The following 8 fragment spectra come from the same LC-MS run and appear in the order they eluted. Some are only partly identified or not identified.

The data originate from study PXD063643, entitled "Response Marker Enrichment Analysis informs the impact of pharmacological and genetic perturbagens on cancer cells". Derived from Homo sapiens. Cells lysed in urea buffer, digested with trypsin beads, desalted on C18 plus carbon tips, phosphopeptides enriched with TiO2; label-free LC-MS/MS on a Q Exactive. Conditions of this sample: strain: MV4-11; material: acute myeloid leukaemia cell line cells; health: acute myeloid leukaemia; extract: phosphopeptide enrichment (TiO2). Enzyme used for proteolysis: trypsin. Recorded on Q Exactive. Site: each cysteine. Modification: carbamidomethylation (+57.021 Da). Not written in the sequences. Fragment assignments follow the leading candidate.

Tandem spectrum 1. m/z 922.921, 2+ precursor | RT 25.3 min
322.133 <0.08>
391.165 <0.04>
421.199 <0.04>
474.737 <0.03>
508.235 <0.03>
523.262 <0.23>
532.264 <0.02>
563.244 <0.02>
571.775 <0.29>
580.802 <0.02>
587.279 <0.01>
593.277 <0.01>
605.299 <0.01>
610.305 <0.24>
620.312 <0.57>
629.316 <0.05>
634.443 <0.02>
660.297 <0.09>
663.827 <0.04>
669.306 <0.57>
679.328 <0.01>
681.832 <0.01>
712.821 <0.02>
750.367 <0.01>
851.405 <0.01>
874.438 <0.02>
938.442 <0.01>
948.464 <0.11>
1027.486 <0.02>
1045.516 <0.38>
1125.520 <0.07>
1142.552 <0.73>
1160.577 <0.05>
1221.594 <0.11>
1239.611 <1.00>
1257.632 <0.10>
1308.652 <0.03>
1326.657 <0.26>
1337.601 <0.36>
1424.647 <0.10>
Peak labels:
y5: 610.31
y12: 1337.60
y12^2: 669.31
y13 +S: 1424.65
y13^2: 712.82
b5: 508.24
b6 +P: 605.30
y5-17: 593.28
y6-98: 679.33
y7-98: 750.37
y8-98: 851.41
y9-98: 948.46
y9-98^2: 474.74
y10-98: 1045.52
y10-98^2: 523.26
y10-18^2: 563.24
y11-98: 1142.55
y12-98: 1239.61
y12-98^2: 620.31
y12-18^2: 660.30
y13-98: 1326.66
y13-98^2: 663.83
b6-18: 587.28
Best candidate: SSFVSPPPPTAS[Phospho]PHSNR
Assignment confidence: highly likely, 95%
Mods: phosphorylation on S12
Theoretical neutral mass: 1843.8254 Da

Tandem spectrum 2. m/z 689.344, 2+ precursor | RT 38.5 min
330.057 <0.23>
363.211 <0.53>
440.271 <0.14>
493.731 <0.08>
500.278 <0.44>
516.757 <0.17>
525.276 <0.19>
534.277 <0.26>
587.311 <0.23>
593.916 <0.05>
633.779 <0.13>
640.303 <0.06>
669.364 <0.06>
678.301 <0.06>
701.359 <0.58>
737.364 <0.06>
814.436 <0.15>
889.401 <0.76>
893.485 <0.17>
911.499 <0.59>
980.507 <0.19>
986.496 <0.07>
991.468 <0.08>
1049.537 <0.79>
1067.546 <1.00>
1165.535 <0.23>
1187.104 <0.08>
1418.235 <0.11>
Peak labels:
y4: 500.28
y5 +S: 587.31
y6 +N: 701.36
y7 +L: 814.44
y8 +P: 911.50
y10 +SS[Phospho]: 1165.54
y8-18: 893.49
y9-98: 980.51
y10-98: 1067.55
y10-98^2: 534.28
Best candidate: IVSS[Phospho]PLNSPLDR
Assignment confidence: highly likely, 95%
Mods: phosphorylation on S4
Theoretical neutral mass: 1376.6701 Da

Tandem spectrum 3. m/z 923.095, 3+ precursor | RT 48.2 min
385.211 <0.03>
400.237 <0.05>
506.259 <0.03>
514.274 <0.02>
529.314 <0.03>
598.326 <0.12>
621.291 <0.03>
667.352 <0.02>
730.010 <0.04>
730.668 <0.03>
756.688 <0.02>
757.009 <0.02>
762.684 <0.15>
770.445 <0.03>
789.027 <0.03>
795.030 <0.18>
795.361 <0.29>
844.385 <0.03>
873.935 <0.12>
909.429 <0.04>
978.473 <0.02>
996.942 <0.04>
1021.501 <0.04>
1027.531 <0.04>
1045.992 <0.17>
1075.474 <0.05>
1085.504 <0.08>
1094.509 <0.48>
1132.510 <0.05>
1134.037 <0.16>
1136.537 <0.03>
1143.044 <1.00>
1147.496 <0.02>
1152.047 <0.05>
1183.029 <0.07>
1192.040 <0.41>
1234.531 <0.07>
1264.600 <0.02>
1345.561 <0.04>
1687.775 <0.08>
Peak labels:
y3 +PQR: 400.24
y5 +PT: 598.33
y10: 1147.50
y11 +S: 1234.53
y17^2: 996.94
y21^2: 1192.04
b4: 385.21
b20^2: 1085.50
y6-98: 667.35
y9-98: 978.47
y11-98: 1136.54
y12-98: 1264.60
y12-17: 1345.56
y19-98^2: 1045.99
y20-98^2: 1094.51
y21-98^2: 1143.04
y21-18^2: 1183.03
int PPPVDD: 621.29
Best candidate: STPVPPPVDDTWLQSASSHS[Phospho]PTPQR
Assignment confidence: more likely than not, 65%
Next best: STPVPPPVDDTWLQSASS[Phospho]HSPTPQR (less likely, 10%); STPVPPPVDDTWLQSAS[Phospho]SHSPTPQR (less likely, 10%); something else (less likely, 15%)
The doubt is over which residue is modified.

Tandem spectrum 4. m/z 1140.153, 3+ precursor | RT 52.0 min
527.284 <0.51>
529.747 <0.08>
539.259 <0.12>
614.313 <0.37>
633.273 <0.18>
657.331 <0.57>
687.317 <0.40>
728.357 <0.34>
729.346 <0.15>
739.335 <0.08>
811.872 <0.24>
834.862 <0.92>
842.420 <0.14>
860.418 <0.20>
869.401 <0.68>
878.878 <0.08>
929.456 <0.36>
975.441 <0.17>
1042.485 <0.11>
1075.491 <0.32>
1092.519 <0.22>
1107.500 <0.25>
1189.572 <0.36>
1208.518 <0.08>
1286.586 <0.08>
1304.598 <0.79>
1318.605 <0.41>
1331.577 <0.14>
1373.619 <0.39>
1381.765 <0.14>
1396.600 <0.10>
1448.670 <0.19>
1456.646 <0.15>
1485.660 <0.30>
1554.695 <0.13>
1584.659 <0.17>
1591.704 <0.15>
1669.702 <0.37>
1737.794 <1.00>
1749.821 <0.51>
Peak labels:
y5: 527.28
y6 +S: 614.31
y7 +D: 729.35
y8 +L: 842.42
y9 +S: 929.46
y10 +Y: 1092.52
y12 +PD: 1304.60
y15 +PTS[Phospho]: 1669.70
y16^2 +S: 878.88
b8: 860.42
b9 +D: 975.44
b11 +TL: 1189.57
b12 +E: 1318.61
b15 +EGS: 1591.70
y10-17: 1075.49
y12-18: 1286.59
y13-98: 1373.62
y13-98^2: 687.32
y27-98^2: 1396.60
b10-18^2: 529.75
parent-98^3: 1107.50
Best candidate: KALSEEMADTLEEGSASPTS[Phospho]PDYSLDSPGPEK
Assignment confidence: highly likely, 95%
Mods: phosphorylation on S20
Theoretical neutral mass: 3417.4695 Da

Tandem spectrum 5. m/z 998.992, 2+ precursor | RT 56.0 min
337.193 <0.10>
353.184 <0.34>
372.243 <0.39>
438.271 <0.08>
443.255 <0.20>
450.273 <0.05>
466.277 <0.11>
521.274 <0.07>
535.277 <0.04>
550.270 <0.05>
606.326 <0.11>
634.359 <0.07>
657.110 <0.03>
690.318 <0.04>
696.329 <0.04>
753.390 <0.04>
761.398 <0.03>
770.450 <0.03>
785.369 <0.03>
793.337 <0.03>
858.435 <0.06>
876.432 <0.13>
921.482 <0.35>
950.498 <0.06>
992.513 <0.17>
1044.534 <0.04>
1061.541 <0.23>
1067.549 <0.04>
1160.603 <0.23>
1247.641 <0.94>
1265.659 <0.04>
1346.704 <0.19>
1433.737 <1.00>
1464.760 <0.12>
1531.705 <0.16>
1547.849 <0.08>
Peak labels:
y4: 443.26
y5 +Y: 606.33
y6 +F: 753.39
y8 +PA: 921.48
y9 +A: 992.51
y14: 1531.71
y16^2 +AI: 858.44
b4: 353.18
y10-98: 1061.54
y11-98: 1160.60
y12-98: 1247.64
y13-98: 1346.70
y14-98: 1433.74
b6-18: 535.28
b7-18: 634.36
Best candidate: PSPAISVSVS[Phospho]APAFYAPQK
Assignment confidence: highly likely, 95%
Mods: phosphorylation on S10
Theoretical neutral mass: 1995.9707 Da

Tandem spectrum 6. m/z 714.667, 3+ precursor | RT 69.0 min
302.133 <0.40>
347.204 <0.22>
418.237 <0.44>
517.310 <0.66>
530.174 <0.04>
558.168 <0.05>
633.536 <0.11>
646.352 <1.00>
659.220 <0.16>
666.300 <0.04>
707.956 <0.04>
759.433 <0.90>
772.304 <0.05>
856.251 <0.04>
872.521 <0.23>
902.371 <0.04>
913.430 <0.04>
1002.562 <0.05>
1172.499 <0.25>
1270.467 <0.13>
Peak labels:
y3 +TAR: 347.20
y4 +A: 418.24
y5 +V: 517.31
y6 +E: 646.35
y7 +L: 759.43
y8 +I: 872.52
b3 +SVD: 302.13
b11: 1270.47
b11-98: 1172.50
Best candidate: SVDLVTDS[Phospho]DEEILEVATAR
Assignment confidence: about even, 45%
Next best: SVDLVT[Phospho]DSDEEILEVATAR (less likely, 35%); S[Phospho]VDLVTDSDEEILEVATAR (less likely, 5%)
The doubt is over which residue is modified.

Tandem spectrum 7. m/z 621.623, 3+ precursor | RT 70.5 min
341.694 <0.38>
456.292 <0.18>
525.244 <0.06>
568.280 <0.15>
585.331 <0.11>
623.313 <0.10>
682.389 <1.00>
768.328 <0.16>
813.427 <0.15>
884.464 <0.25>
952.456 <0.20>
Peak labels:
y4: 456.29
y5 +E: 585.33
y6 +P: 682.39
y6^2: 341.69
y7 +M: 813.43
y8 +A: 884.46
b5-98: 525.24
b7-98: 768.33
b9-98: 952.46
Best candidate: S[Phospho]MPNLQDIAMPELAPR
Assignment confidence: highly likely, 90%
Mods: phosphorylation on S1
Theoretical neutral mass: 1861.8468 Da

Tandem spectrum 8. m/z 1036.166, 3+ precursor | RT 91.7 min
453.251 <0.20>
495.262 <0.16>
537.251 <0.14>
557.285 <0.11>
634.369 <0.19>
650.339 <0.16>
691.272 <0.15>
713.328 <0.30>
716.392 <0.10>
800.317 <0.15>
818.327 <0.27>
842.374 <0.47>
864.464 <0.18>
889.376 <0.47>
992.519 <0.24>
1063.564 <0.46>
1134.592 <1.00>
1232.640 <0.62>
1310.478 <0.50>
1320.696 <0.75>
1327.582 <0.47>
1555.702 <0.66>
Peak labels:
y5: 537.25
y6 +L: 650.34
y8 +TL: 864.46
y9 +Q: 992.52
y10 +A: 1063.56
y11 +A: 1134.59
y13 +SV: 1320.70
b9-98: 818.33
b10-98: 889.38
Best candidate: S[Phospho]MSETGTAAAP[Oxidation]GVSSELLSVAAQTLLSSDTK at M+1
Assignment confidence: less likely, 15%
Next best: SM[Oxidation]S[Phospho]ETGTAAAPGVSSELLSVAAQTLLSSDTK at M+1 (less likely, 15%); S[Phospho]M[Oxidation]SETGTAAAPGVSSELLSVAAQTLLSSDTK at M+1 (less likely, 15%); SM[Oxidation]SETGTAAAPGVS[Phospho]SELLSVAAQTLLSSDTK at M+1 (less likely, 10%); something else (about even, 45%)
The doubt is over which residue is modified.